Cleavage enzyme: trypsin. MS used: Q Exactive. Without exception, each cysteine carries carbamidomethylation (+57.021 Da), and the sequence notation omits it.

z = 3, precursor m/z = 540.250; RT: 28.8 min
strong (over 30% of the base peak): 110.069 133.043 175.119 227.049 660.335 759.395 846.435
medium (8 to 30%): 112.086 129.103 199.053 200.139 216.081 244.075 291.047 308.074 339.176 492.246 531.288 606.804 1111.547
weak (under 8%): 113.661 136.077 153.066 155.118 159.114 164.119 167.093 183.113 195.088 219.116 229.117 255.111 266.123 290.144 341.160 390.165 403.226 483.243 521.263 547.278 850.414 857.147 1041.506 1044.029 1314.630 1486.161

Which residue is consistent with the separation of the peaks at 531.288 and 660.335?
With a residue mass of 129.043, glutamate (E) matches the gap of 129.047.

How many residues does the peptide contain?
Residues: 14.

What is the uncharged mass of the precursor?
A neutral mass of 1617.728 Da follows from (m/z − 1.00728) × 3.

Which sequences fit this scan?
CM(+15.99)VTAGHSVEQLDR
Conf.: near certain, 99%

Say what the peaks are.
imm(H) at 110.069, imm(R-NH3) at 112.086, a1 at 133.043, GH-CO internal at 167.093, y1 at 175.119, GH internal at 195.088, VE internal at 229.117, b2-CH4SO at 244.075, AGH internal at 266.123, y2 at 290.144, b2 at 308.074, y3 at 403.226, y8-H2O²⁺ at 483.243, y8²⁺ at 492.246, y4 at 531.288, y10-H2O²⁺ at 547.278, y11²⁺ at 606.804, y5 at 660.335, y6 at 759.395, y7 at 846.435, y10 at 1111.547

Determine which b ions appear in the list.
b2.

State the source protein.
8-amino-7-ketopelargonate synthase (TPE_1885, S6A8S9, Treponema pedis), residues 361 to 374.

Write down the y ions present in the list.
y1, y2, y3, y4, y5, y6, y7, y8, y10 and y11.

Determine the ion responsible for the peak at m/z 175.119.
It is y1 at m/z 175.119: the last residue (R), charge 1+.